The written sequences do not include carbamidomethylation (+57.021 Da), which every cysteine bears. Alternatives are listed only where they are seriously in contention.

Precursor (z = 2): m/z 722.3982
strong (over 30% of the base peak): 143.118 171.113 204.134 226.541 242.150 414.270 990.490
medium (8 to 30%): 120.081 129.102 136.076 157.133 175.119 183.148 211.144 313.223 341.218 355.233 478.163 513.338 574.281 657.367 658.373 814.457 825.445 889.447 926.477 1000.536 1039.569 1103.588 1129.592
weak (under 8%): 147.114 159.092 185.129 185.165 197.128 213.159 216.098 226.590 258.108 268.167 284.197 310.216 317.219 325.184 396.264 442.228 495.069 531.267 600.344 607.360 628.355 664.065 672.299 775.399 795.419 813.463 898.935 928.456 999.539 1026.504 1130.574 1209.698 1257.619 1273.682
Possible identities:
* AVAVLTNM(ox)DVPLGK [99%]
PTMs: oxidation on M8
Formula: C63H110N16O20S
Theoretical neutral mass: 1442.7803 Da
Mass error: +1.1 ppm
Share of listed intensity explained: 61%
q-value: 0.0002
From protein: Pyrimidine-nucleoside phosphorylase (Ferpe_0082, H9U9Q1)
Protein positions: 232-245
Precursor neutral mass: 1442.782 Da
What each peak is:
129.10 y1-H2O
143.12 a2
147.11 y1
171.11 b2
183.15 int(PL-CO)
185.17 int(VL-CO)
197.13 int(VP)
204.13 y2
211.14 int(PL)
213.16 int(VL)
216.10 int(TN)
242.15 b3
268.17 int(PLG)
284.20 int(AVL)
313.22 a4
317.22 y3
341.22 b4
414.27 y4
478.16 int(TNM(ox)D)
513.34 y5
775.40 y7
825.45 y8-CH4SO
889.45 y8
990.49 y9
1273.68 y12

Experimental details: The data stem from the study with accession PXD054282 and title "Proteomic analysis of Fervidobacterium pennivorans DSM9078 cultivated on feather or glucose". Sample organism: Fervidobacterium pennivorans DSM 9078. Sample details: strain: DSM 9078; genome: CP003260. Proteins were subjected to digestion with trypsin. Acquired on Orbitrap Exploris 480.